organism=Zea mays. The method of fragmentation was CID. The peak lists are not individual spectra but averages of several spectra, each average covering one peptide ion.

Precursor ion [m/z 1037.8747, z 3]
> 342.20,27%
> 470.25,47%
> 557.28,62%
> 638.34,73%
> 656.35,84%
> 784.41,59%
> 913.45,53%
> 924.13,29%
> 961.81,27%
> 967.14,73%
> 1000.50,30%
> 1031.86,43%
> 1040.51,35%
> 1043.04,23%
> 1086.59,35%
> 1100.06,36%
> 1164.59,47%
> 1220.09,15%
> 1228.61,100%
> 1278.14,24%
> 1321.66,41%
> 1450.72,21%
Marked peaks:
- y10, 1086.59
- y18^2, 1043.04
- y19^2 +N, 1100.06
- y20^2 +E, 1164.59
- y21^2 +Q, 1228.61
- y22^2 +V, 1278.14
- y23^2 +S, 1321.66
- y24^3 +Q, 924.13
- y25^3 +E, 967.14
- b3 +IVE, 342.20
- b4 +Q, 470.25
- b5 +S, 557.28
- b6 +V, 656.35
- b7 +Q, 784.41
- b8 +E, 913.45
- y21-NH3^2, 1220.09
- b6-H2O, 638.34
- parent-H2O^3, 1031.86
First choice: IVEQSVQENLTEYLELHPDVLDSILSK, highly likely, 90%
Formula: C138H223N33O48; Calculated monoisotopic mass: 3110.6023 Da; Share of listed intensity explained: 89%; Order not fixed by the main ion series: I1-V2, L10-H17, P18-K27